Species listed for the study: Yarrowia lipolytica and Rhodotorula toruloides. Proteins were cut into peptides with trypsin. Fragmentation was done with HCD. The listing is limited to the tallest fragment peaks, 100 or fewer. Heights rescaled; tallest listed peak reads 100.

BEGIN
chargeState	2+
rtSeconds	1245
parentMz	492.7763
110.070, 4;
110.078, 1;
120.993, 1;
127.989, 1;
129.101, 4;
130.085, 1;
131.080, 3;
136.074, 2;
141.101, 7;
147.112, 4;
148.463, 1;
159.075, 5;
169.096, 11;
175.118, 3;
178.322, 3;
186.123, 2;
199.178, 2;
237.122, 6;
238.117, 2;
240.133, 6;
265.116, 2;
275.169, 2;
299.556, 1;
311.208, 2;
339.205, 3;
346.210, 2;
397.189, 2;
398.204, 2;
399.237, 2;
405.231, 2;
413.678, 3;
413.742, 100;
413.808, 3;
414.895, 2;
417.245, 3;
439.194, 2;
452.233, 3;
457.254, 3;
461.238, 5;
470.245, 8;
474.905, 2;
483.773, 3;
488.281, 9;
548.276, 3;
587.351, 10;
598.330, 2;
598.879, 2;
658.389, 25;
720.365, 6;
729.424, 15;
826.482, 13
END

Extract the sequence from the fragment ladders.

Since the precursor at m/z 492.7763 has charge 2+, its neutral mass is 983.538 Da.

The y ions, taken from the C-terminus, build up from water plus a proton (19.018):
y1 147.112: +128.094 = K
y2 275.169: +128.057 = Q
y3 346.210: +71.041 = A
y4 417.245: +71.035 = A
y5 488.281: +71.036 = A
y6 587.351: +99.070 = V
y7 658.389: +71.038 = A
y8 729.424: +71.035 = A
y9 826.482: +97.058 = P
MH+ minus the last y ion: 158.06 = a gap consistent with A + S, or G + T

With a proton (1.007) as the starting point, the b ladder from the N-terminus reads:
b2 159.075: +158.068 = a gap consistent with A + S, or G + T
b ion 398.204: +239.129 = unidentified residues

From these steps alone: [158.068]PAAVAAAQK.

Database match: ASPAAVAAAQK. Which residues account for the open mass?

The gap of 158.068 is AS, calculated 158.069.
Calculated mass 983.540 Da; observed 983.538 Da.

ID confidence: near certain
Ion assignments: 147.112: y1, 275.169: y2, 346.210: y3, 417.245: y4, 488.281: y5, 587.351: y6, 658.389: y7, 729.424: y8, 826.482: y9, 413.742: y9++, 457.254: y10++, 159.075: b2, 398.204: b5, 129.101: y1-H2O, 130.085: y1-NH3, 399.237: y4-H2O, 405.231: y9-NH3++, 238.117: b3-H2O, 131.080: a2, 483.773: precursor-H2O++, 141.101: internal PA-CO, 169.096: internal PA, 240.133: internal PAA, 339.205: internal PAAV